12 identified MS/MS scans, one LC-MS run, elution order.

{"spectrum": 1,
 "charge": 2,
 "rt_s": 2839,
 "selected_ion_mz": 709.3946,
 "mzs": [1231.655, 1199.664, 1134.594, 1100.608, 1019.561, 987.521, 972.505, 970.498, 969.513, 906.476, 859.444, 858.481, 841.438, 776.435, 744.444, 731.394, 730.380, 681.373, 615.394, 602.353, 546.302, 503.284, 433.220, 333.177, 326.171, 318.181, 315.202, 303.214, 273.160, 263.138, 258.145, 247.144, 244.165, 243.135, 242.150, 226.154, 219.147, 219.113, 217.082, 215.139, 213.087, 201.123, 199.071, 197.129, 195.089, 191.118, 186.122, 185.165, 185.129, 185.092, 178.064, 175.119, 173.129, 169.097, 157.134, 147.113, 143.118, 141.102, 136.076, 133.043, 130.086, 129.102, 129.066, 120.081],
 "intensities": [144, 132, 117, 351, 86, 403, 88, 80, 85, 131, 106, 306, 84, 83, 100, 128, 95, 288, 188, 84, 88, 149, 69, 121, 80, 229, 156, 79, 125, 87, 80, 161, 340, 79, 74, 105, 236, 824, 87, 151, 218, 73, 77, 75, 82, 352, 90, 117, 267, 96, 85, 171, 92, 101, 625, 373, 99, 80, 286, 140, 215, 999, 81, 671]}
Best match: FAVLENEAQIRK, probability 0.99
Explained intensity: 45%
Protein match: AMP-binding enzyme family protein (TDE_1742, Q73LX0)
Precursor neutral mass: 1416.775 Da
Order not fixed by the main ion series: F1-A2, N6-E7, A8-I10
Peak labels: {"F immonium": 120.081, "y1-H2O": 129.102, "y1-NH3": 130.086, "y1": 147.113, "a2": 191.118, "b2": 219.113, "y2": 303.214, "b3": 318.181, "y5": 615.394, "y7": 858.481, "y8-H2O": 969.513, "y8-NH3": 970.498, "y8": 987.521, "y9": 1100.608, "y10": 1199.664}

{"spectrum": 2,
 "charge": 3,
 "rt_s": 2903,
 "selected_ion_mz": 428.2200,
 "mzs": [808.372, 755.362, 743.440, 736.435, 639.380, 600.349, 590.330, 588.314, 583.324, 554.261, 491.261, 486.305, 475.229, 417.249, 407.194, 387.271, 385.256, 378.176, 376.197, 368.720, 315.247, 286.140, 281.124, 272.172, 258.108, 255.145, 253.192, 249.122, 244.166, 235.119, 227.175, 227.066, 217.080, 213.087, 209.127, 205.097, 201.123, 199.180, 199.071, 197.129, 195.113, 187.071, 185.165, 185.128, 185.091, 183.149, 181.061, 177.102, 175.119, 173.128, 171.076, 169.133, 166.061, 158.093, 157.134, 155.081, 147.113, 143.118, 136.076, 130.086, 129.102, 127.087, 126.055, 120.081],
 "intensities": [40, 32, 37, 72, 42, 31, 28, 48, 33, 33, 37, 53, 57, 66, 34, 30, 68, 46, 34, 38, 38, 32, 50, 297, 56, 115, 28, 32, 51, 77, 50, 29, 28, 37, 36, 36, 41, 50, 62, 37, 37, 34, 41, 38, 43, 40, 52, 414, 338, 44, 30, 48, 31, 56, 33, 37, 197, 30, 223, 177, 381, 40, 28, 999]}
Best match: KYDFENTLPR, probability 0.99
Explained intensity: 42%
Protein match: cysteine-S-conjugate beta-lyase (TDE_2410, Q73JK8)
Precursor neutral mass: 1281.638 Da
Order not fixed by the main ion series: K1-D3
Peak labels: {"F immonium": 120.081, "Y immonium": 136.076, "y1-NH3": 158.093, "y1": 175.119, "y2-NH3": 255.145, "y2": 272.172, "y3": 385.256, "b3": 407.194, "y4": 486.305, "b4": 554.261, "y5-NH3": 583.324, "y5": 600.349}

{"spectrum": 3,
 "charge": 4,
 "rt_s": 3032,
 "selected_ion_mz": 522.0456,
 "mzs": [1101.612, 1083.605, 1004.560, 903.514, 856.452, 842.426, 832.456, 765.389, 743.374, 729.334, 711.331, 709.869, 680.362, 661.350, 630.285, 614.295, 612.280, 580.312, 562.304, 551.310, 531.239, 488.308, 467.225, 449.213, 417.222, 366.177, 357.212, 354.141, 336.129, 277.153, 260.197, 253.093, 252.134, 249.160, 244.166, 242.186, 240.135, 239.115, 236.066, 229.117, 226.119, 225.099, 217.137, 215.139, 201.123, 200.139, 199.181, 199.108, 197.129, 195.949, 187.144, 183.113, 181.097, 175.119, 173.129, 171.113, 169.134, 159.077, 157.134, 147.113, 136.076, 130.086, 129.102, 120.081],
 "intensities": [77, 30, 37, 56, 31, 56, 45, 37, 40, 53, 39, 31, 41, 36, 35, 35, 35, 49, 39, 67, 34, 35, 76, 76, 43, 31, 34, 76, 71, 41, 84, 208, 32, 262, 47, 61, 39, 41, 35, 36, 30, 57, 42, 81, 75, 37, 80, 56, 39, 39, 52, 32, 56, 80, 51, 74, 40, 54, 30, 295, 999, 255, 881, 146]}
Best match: YIDHTLLKPTASEKDIIK, probability 0.99
Explained intensity: 76%
Protein match: Deoxyribose-phosphate aldolase (deoC, Q73QJ5)
Precursor neutral mass: 2084.153 Da
Order not fixed by the main ion series: Y1-I2, D3-T5, A11-K14
Peak labels: {"y1-H2O": 129.102, "y1-NH3": 130.086, "Y immonium": 136.076, "y1": 147.113, "internal AS": 159.077, "internal PT-CO": 171.113, "internal PT-H2O": 181.097, "y3++": 187.144, "internal TL-H2O": 197.129, "internal PT": 199.108, "internal ID-CO": 201.123, "internal TL": 215.139, "internal DH-CO": 225.099, "internal ID": 229.117, "internal HT": 239.115, "y2-H2O": 242.186, "a2": 249.160, "internal DH": 253.093, "y2": 260.197, "b2": 277.153, "internal DHT-H2O": 336.129, "internal DHT": 354.141, "internal KDI": 357.212, "internal IDH": 366.177, "internal IDHT": 467.225, "y4": 488.308, "y10++": 551.310, "b5-H2O": 612.280, "b5": 630.285, "b6": 743.374, "b7": 856.452, "y8": 903.514, "y9": 1004.560, "y10-H2O": 1083.605, "y10": 1101.612}

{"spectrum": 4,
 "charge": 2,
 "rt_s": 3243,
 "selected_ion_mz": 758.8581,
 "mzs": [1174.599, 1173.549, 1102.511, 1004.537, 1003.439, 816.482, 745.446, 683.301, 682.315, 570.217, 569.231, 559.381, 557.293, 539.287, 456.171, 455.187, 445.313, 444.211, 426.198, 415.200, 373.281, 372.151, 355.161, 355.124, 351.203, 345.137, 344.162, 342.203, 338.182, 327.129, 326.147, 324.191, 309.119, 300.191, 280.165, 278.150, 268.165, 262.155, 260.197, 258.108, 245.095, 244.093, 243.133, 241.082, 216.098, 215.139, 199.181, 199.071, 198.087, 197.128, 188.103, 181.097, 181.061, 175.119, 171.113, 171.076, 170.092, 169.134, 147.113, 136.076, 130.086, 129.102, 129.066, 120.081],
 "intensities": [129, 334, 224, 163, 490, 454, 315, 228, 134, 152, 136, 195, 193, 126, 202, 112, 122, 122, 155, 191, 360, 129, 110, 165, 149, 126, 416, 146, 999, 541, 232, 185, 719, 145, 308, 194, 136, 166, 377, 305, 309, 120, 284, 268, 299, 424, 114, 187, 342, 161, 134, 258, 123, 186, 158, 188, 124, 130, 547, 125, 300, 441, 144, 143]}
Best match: M[+15.9949]PVAVGFTTGSDYR, probability 0.90
Explained intensity: 27%
Protein match: Uncharacterized protein (TDE_2708, Q73J68)
Precursor neutral mass: 1515.702 Da
Order not fixed by the main ion series: M1-P2, G6-D12
Peak labels: {"F immonium": 120.081, "Y immonium": 136.076, "y1": 175.119, "b2-CH4SO": 181.097, "b2": 245.095, "internal PVA": 268.165, "b3-CH4SO": 280.165, "y2": 338.182, "b3": 344.162, "b4-CH4SO": 351.203, "b4": 415.200, "y9": 1003.439, "y10": 1102.511, "y11": 1173.549}
Likely co-fragmented peptide: QSQENIAGESVLIK (2+), giving y1 147.113, b2 216.098, y2 260.197, y3 373.281, y5 559.381, y7 745.446, y8 816.482

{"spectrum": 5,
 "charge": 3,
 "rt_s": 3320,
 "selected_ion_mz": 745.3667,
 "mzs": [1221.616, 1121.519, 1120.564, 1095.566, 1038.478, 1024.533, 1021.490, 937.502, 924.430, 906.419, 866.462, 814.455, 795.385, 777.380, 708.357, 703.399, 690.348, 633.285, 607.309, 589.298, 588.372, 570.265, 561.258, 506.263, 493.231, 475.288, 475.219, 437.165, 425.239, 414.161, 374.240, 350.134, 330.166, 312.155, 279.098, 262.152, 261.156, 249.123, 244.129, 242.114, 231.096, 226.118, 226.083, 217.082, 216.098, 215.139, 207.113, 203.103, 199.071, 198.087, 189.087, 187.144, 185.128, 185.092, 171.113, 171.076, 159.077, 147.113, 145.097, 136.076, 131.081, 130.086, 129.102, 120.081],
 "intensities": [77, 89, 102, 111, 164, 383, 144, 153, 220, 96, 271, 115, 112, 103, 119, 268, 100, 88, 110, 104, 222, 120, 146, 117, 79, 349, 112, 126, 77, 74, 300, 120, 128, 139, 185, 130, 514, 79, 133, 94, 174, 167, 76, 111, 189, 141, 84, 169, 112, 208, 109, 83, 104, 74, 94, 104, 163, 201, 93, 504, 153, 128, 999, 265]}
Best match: KTEFTTSENTASAYDLTLNK, probability 0.99
Explained intensity: 85%
Protein match: DUF4198 domain-containing protein (TDE_2058, Q73L08)
Precursor neutral mass: 2233.078 Da
Order not fixed by the main ion series: K1-F4
Peak labels: {"F immonium": 120.081, "y1-H2O": 129.102, "y1-NH3": 130.086, "y2++": 131.081, "Y immonium": 136.076, "y1": 147.113, "internal AS": 159.077, "internal TS-H2O": 171.076, "internal TT-H2O": 185.092, "internal LT-CO": 187.144, "internal TS": 189.087, "internal NT-H2O": 198.087, "internal SE-H2O": 199.071, "internal TT": 203.103, "internal LT": 215.139, "internal NT": 216.098, "internal SE": 217.082, "internal TE": 231.096, "y2-NH3": 244.129, "internal FT": 249.123, "y2": 261.156, "internal YD": 279.098, "internal DLT-H2O": 312.155, "internal DLT": 330.166, "internal AYD": 350.134, "y3": 374.240, "internal SAYD": 437.165, "y4": 475.288, "internal YDLT": 493.231, "b4": 506.263, "b10-H2O++": 561.258, "b10++": 570.265, "y5": 588.372, "b5-H2O": 589.298, "b5": 607.309, "b6-H2O": 690.348, "y6": 703.399, "b6": 708.357, "b7-H2O": 777.380, "b7": 795.385, "y7": 866.462, "b8-H2O": 906.419, "b8": 924.430, "y8": 937.502, "y9": 1024.533, "b9": 1038.478, "y10": 1095.566, "b10-H2O": 1121.519}

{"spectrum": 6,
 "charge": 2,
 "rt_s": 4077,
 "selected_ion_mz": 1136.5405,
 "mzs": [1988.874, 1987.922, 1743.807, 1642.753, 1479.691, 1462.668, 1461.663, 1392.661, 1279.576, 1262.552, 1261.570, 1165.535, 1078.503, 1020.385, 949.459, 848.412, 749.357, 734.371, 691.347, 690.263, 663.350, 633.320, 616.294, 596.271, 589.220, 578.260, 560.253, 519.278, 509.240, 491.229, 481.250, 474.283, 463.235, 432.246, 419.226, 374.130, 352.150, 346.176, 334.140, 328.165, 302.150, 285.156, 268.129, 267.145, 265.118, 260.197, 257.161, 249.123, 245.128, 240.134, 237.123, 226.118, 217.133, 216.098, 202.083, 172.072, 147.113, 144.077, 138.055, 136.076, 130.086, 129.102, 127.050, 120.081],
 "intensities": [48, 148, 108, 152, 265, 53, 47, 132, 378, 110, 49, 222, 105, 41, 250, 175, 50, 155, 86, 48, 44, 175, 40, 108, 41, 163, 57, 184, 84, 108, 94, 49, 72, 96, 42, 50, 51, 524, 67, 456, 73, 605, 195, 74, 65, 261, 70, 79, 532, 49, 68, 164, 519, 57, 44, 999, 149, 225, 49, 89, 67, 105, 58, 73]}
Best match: NGIPFTYSINSETNTNSGDIK, probability 0.99
Explained intensity: 86%
Protein match: Outer membrane protein beta-barrel domain-containing protein (TDE_2674, Q73JA1)
Precursor neutral mass: 2271.066 Da
Order not fixed by the main ion series: N1-G2, P4-F5, G18-D19
Peak labels: {"F immonium": 120.081, "y1-H2O": 129.102, "y1-NH3": 130.086, "Y immonium": 136.076, "a2": 144.077, "y1": 147.113, "b2": 172.072, "internal NS": 202.083, "internal TN": 216.098, "internal PF-CO": 217.133, "internal TY-CO": 237.123, "internal PF": 245.128, "internal FT": 249.123, "a3": 257.161, "y2": 260.197, "internal TY": 265.118, "b3-H2O": 267.145, "b3-NH3": 268.129, "b3": 285.156, "internal PFT-H2O": 328.165, "internal TYS-H2O": 334.140, "internal PFT": 346.176, "internal TYS": 352.150, "internal NSGD": 374.130, "y4": 432.246, "internal PFTY": 509.240, "y5": 519.278, "internal PFTYS": 596.271, "y6-NH3": 616.294, "y6": 633.320, "y7": 734.371, "y8": 848.412, "y9": 949.459, "y10": 1078.503, "y11": 1165.535, "y12-H2O": 1261.570, "y12-NH3": 1262.552, "y12": 1279.576, "y13": 1392.661, "y14-NH3": 1462.668, "y14": 1479.691, "y15": 1642.753, "y16": 1743.807, "y18": 1987.922}

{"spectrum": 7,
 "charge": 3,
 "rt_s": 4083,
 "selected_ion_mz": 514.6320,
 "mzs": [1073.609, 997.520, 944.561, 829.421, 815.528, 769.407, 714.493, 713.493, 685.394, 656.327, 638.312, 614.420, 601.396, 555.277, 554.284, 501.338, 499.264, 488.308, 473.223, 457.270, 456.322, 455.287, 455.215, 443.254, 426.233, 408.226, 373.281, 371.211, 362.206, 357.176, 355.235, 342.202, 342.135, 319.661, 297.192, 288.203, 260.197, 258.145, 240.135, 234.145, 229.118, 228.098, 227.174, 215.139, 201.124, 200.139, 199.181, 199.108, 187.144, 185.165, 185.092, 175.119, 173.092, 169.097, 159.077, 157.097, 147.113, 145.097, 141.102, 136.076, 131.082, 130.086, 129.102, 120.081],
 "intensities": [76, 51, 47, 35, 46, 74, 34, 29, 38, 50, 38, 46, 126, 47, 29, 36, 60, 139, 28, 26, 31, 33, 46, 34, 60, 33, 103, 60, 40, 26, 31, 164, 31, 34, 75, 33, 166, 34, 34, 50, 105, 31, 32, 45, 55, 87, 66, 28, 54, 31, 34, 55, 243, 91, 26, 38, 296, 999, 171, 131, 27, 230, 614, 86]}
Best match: TAPAKEETLIDLIK, probability 0.99
Explained intensity: 76%
Protein match: Ankyrin repeat protein (TDE_2693, Q73J83)
Precursor neutral mass: 1540.874 Da
Order not fixed by the main ion series: T1-A2, P3-K5, T8-L9
Peak labels: {"y1-H2O": 129.102, "y1-NH3": 130.086, "internal AP-CO": 141.102, "a2": 145.097, "y1": 147.113, "internal AP": 169.097, "b2": 173.092, "y3++": 187.144, "internal LI-CO": 199.181, "internal AK": 200.139, "internal ID-CO": 201.124, "internal TL": 215.139, "internal LI": 227.174, "internal ID": 229.118, "internal APA": 240.135, "internal KE": 258.145, "y2": 260.197, "internal PAK": 297.192, "internal LID": 342.202, "y3": 373.281, "internal PAKE": 426.233, "internal LIDL": 455.287, "y12+++": 457.270, "internal EETL": 473.223, "y4": 488.308, "internal PAKEE": 555.277, "y5": 601.396, "internal PAKEET": 656.327, "y12++": 685.394, "y7": 815.528, "y8": 944.561, "y9": 1073.609}

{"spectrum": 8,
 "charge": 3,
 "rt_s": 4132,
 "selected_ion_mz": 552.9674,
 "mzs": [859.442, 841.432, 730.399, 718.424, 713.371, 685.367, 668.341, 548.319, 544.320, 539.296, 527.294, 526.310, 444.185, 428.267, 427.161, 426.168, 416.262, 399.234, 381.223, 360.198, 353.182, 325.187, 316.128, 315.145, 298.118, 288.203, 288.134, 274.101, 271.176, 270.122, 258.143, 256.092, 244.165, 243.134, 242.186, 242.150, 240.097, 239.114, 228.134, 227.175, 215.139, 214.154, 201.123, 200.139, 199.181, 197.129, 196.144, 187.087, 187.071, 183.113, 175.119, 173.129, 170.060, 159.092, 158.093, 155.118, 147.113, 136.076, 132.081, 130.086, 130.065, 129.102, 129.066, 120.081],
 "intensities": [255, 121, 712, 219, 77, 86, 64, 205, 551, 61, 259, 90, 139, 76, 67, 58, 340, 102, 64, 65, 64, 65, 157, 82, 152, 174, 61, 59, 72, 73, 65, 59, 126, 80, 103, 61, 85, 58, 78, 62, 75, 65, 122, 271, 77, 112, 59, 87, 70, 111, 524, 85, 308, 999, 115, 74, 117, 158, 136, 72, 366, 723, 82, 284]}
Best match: LKWEQLEWQQIR, probability 0.98
Explained intensity: 54%
Protein match: Outer membrane efflux protein (TDE_2285, Q73KD3)
Precursor neutral mass: 1655.880 Da
Order not fixed by the main ion series: L1-K2, E4-Q5
Peak labels: {"y1-NH3": 158.093, "W immonium": 159.092, "y1": 175.119, "internal QL-CO": 214.154, "internal LE-CO": 215.139, "internal QL": 242.150, "b2": 242.186, "internal LE": 243.134, "y2-NH3": 271.176, "internal WE-CO": 288.134, "y2": 288.203, "internal WE-H2O": 298.118, "internal WQ": 315.145, "internal WE": 316.128, "y3-NH3": 399.234, "y3": 416.262, "b3": 428.267, "internal WEQ": 444.185, "y4-H2O": 526.310, "y4-NH3": 527.294, "b4-H2O": 539.296, "y4": 544.320, "b5-NH3": 668.341, "b5": 685.367, "y5-NH3": 713.371, "y5": 730.399, "y6-H2O": 841.432, "y6": 859.442}

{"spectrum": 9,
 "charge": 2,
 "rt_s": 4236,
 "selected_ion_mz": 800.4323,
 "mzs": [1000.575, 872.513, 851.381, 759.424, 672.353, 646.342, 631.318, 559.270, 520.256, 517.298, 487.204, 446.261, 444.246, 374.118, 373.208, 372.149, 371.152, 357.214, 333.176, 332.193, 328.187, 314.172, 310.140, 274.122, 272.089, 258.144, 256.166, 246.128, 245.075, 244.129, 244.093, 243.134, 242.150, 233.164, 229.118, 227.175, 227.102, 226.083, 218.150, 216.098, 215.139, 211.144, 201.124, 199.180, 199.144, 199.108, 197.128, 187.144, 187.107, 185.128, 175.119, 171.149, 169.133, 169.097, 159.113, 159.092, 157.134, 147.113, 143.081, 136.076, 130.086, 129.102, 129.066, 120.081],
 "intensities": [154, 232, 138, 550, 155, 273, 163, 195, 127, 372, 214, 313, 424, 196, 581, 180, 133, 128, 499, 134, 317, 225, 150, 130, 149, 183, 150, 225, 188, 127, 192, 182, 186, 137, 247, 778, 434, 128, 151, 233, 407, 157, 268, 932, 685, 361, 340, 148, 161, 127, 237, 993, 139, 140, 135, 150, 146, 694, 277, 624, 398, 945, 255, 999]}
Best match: AALTNEQIIEAIGEK, probability 0.99
Explained intensity: 30%
Protein match: Large ribosomal subunit protein bL12 (rplL, Q73JJ6)
Precursor neutral mass: 1598.850 Da
Order not fixed by the main ion series: N5-E6, G13-E14
Peak labels: {"y1-H2O": 129.102, "y1-NH3": 130.086, "b2": 143.081, "y1": 147.113, "internal AIG": 242.150, "b3": 256.166, "y2-H2O": 258.144, "internal IEA": 314.172, "y3": 333.176, "b4": 357.214, "internal NEQ": 372.149, "y4": 446.261, "y5": 517.298, "y6": 646.342, "y7": 759.424, "y8": 872.513, "y9": 1000.575}

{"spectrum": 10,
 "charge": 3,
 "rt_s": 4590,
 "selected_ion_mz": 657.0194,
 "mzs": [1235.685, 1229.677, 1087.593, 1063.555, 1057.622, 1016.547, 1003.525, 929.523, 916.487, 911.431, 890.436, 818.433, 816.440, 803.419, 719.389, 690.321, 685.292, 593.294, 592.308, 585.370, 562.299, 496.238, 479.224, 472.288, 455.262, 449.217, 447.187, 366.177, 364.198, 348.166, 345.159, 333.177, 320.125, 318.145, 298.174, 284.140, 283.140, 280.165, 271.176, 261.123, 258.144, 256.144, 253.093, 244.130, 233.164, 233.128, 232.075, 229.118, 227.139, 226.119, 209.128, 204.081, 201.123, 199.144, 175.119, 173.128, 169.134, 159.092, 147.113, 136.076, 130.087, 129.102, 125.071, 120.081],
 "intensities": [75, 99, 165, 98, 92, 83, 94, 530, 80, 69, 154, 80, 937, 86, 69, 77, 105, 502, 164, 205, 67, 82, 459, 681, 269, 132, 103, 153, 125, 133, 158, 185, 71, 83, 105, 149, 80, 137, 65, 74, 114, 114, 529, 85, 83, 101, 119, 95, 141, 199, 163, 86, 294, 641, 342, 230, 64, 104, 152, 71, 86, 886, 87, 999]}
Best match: LSFSSRPDLIFIPYGEK, probability 0.90
Explained intensity: 31%
Protein match: UDP-N-acetylmuramate--L-alanine ligase (murC, Q73NR7)
Precursor neutral mass: 1968.036 Da
Order not fixed by the main ion series: L1-S2, F3-D8, I10-I12, G15-E16
Peak labels: {"F immonium": 120.081, "y1-H2O": 129.102, "y1-NH3": 130.087, "Y immonium": 136.076, "y1": 147.113, "a2": 173.128, "b2": 201.123, "y2-H2O": 258.144, "internal PYG": 318.145, "y3": 333.177, "internal PYGE": 447.187, "y4": 496.238, "y5": 593.294, "b8": 890.436, "b9": 1003.525}

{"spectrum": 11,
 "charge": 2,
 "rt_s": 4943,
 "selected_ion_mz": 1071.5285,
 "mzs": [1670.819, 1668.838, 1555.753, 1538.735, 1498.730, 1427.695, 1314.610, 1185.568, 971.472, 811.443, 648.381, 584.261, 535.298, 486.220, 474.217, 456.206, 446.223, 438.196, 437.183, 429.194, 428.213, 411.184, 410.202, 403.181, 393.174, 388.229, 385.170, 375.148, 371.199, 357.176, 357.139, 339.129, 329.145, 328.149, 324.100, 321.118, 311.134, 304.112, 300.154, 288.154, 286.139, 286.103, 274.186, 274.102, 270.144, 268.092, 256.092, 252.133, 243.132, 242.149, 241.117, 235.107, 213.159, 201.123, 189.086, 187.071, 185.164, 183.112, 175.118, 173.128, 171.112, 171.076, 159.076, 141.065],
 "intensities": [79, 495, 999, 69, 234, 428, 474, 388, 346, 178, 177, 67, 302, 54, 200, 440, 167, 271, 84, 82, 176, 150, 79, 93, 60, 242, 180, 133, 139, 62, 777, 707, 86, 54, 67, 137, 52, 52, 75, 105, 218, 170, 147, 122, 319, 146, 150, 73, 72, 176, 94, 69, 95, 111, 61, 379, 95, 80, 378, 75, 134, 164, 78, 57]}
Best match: ADSTVIGALEDVC[+57.0215]YLFNVR, probability 0.99
Explained intensity: 76%
Protein match: Peptidase, M24 family protein (TDE_1482, Q73MM6)
Precursor neutral mass: 2141.042 Da
Order not fixed by the main ion series: A1-D2, D11-V12
Peak labels: {"a2": 159.076, "internal ST-H2O": 171.076, "internal IG": 171.112, "internal TV-CO": 173.128, "y1": 175.118, "internal TV-H2O": 183.112, "internal VI-CO": 185.164, "b2": 187.071, "internal ST": 189.086, "internal TV": 201.123, "internal VI": 213.159, "internal IGA": 242.149, "internal LE": 243.132, "b3-H2O": 256.092, "internal STV-H2O": 270.144, "b3": 274.102, "y2": 274.186, "internal DST-H2O": 286.103, "internal STV": 288.154, "internal DST": 304.112, "internal C[+57.0215]Y": 324.100, "b4-H2O": 357.139, "y3-NH3": 371.199, "b4": 375.148, "y3": 388.229, "internal DSTV": 403.181, "internal ALED": 429.194, "internal C[+57.0215]YL": 437.183, "a5": 446.223, "b5-H2O": 456.206, "b5": 474.217, "y4": 535.298, "y5": 648.381, "y6": 811.443, "y7": 971.472, "y9": 1185.568, "y10": 1314.610, "y11": 1427.695, "y12": 1498.730, "y13-NH3": 1538.735, "y13": 1555.753, "y14": 1668.838}

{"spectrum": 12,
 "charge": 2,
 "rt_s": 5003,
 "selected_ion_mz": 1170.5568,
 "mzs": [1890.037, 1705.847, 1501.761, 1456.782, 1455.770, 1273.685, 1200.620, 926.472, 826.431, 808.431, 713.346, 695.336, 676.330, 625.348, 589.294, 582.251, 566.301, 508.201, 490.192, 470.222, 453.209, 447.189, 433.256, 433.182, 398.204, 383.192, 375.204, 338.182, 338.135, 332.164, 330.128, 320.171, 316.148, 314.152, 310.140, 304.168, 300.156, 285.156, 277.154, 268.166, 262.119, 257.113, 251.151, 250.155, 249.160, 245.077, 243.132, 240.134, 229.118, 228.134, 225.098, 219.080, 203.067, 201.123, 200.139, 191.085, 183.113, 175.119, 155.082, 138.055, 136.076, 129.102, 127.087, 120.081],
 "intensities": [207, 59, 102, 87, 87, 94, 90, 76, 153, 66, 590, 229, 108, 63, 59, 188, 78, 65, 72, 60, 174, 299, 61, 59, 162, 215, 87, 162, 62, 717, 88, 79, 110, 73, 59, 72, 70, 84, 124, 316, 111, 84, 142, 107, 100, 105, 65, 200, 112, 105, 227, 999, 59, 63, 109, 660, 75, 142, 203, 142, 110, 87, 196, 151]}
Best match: M[+15.9949]ALDSTGFSDVFNIIHSIDEI, probability 0.90
Explained intensity: 69%
Protein match: Anti-sigma factor antagonist (TDE_0632, Q73Q12)
Precursor neutral mass: 2339.099 Da
Order not fixed by the main ion series: M1-A2, S5-T6, G7-F8, S9-V11, F12-I14, H16-I21
Peak labels: {"F immonium": 120.081, "b2-CH4SO": 155.082, "internal SI-H2O": 183.113, "a2": 191.085, "internal NI-CO": 200.139, "internal SI": 201.123, "internal DS": 203.067, "b2": 219.080, "internal HS": 225.098, "internal NI": 228.134, "internal LD": 229.118, "y2-H2O": 243.132, "internal DE": 245.077, "internal IH": 251.151, "internal FN": 262.119, "b3-CH4SO": 268.166, "internal ALD": 300.156, "a3": 304.168, "b3-H2O": 314.152, "internal LDS": 316.148, "internal IHS-H2O": 320.171, "b3": 332.164, "internal IHS": 338.182, "internal FNI": 375.204, "b4-CH4SO": 383.192, "b4": 447.189, "internal HSID": 453.209, "b5-CH4SO": 470.222, "y6-H2O": 695.336, "y6": 713.346, "y7": 826.431, "y10": 1200.620, "y13": 1501.761, "y15": 1705.847}

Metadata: This one is from Treponema denticola ATCC 35405. Label-free proteomics of Treponema denticola outer membrane vesicles and cellular fractions to localise outer membrane proteins and lipoproteins. Whole cell samples are compared with other fractions across replicates. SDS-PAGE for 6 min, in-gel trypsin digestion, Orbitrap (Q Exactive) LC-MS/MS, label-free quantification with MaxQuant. Digestion: trypsin. The peptides were measured on Q Exactive.